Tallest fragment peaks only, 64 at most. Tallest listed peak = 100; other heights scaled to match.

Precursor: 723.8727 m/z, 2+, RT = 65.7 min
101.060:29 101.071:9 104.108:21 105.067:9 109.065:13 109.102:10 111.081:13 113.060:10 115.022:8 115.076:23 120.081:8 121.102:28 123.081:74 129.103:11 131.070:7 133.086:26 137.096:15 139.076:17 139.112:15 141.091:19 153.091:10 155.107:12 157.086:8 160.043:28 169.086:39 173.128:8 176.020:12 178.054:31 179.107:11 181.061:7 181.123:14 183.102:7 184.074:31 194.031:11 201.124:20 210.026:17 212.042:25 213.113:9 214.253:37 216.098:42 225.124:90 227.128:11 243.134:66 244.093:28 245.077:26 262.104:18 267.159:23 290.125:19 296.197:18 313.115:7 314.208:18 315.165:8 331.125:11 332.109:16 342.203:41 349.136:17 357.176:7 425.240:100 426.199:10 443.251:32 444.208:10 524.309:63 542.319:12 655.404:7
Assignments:
262.104 → y2 +QD
349.136 → y3 +S
243.134 → b2 +[+42.0106]-SI
342.203 → b3 +V
443.251 → b4 +T
542.319 → b5 +V
655.404 → b6 +L
244.093 → y2-H2O
245.077 → y2-NH3
331.125 → y3-H2O
332.109 → y3-NH3
444.208 → y4-H2O
225.124 → b2-H2O
425.240 → b4-H2O
524.309 → b5-H2O
314.208 → a3
315.165 → internal-NSL
357.176 → internal-LEN
101.071 → imm Q
Top hit: [+42.0106]-SIVTVLENSLSQD
Probability correct: 0.99
Calculated mass: 1445.7250 Da
Error: +4.1 ppm
Explained intensity: 41%
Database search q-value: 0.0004
Neutral mass: 1445.731 Da
Stretches of unproven order: S1-I2, E7-L10, Q12-D13

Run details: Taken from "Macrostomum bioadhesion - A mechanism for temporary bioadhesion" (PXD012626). The sample derives from Macrostomum lignano. The sample: strain: DV1; material: tail tissue; extract: deglycosylated. The sample was digested using Lys-N. Acquisition: HCD on Q Exactive.